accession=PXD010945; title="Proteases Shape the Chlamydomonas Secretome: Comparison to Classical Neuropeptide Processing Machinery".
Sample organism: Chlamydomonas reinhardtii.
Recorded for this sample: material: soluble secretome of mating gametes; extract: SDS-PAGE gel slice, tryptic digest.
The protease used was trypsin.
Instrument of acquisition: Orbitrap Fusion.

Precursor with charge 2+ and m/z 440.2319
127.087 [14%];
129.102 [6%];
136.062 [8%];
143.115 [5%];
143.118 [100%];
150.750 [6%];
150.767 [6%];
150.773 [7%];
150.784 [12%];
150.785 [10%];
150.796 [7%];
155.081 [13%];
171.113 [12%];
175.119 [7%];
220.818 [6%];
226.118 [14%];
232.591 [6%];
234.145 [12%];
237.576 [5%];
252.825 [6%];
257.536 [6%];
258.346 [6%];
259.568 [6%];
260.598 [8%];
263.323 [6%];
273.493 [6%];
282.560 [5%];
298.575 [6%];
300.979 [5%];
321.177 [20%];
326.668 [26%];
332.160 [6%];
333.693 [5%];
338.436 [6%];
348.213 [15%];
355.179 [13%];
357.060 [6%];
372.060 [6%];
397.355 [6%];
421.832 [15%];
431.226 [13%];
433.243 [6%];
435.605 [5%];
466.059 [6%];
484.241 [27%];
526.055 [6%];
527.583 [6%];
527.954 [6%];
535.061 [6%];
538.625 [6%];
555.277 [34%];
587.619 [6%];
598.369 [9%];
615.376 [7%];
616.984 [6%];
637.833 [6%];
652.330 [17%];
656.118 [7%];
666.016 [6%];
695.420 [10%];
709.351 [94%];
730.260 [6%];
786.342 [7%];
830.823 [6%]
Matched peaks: 234.15: y2 | 321.18: y3 | 484.24: y4 | 555.28: y5 | 652.33: y6 | 326.67: y6^2+ | 709.35: y7 | 355.18: y7^2+ | 171.11: b2 | 129.10: y1-H2O | 143.12: a2 | 431.23: parent-H2O^2+ | 127.09: int. GP-CO | 155.08: int. GP | 226.12: int. GPA | 332.16: int. PAY
Call: GIGPAYSSK
Confidence: 0.99
Chemical formula: C39H62N10O13
Theoretical neutral mass: 878.4498 Da
Share of listed intensity explained: 56%
Backbone bonds with an ion: 6 of 8
Protein match: Adenylosuccinate synthetase, chloroplastic (PURA, A8IW34)
Location: 167-175
Measured neutral mass: 878.449 Da
Stretches of unproven order: G1-I2, S8-K9